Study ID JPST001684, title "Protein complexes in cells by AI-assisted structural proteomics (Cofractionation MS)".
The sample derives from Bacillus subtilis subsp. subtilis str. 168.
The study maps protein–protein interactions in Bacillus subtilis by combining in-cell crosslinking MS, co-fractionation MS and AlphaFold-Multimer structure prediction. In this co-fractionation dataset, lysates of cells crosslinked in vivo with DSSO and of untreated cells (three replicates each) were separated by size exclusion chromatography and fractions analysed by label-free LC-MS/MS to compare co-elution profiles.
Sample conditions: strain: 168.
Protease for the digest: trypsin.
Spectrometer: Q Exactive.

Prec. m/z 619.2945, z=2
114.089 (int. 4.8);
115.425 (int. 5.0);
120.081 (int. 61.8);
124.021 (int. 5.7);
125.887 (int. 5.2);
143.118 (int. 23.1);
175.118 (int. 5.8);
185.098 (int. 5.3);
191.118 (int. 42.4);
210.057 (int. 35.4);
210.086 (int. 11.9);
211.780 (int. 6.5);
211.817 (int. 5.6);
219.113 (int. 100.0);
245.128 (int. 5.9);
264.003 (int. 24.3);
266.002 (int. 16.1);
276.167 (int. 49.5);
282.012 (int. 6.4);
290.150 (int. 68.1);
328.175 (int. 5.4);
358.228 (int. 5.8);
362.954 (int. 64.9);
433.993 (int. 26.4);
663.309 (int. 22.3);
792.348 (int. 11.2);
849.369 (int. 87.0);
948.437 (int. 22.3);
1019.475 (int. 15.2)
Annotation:
- imm. F, 120.081
- y1, 175.118
- a2, 191.118
- b2, 219.113
- y2, 276.167
- b3, 290.150
- y6, 663.309
- y7, 792.348
- y8, 849.369
- y9, 948.437
- y10, 1019.475
Candidate sequences:
* FAAVGEGTNDTR (confidence 99%)
Chemical formula: C51H80N16O20; Calculated mass: 1236.5735 Da; Mass error: +0.8 ppm; Bonds covered: 7 of 11; Source protein: Stress response protein SCP2 (yceC, P81100); Location: 179-190; Protein's organism: Bacillus subtilis; Stretches of unproven order: F1-A2, G7-D10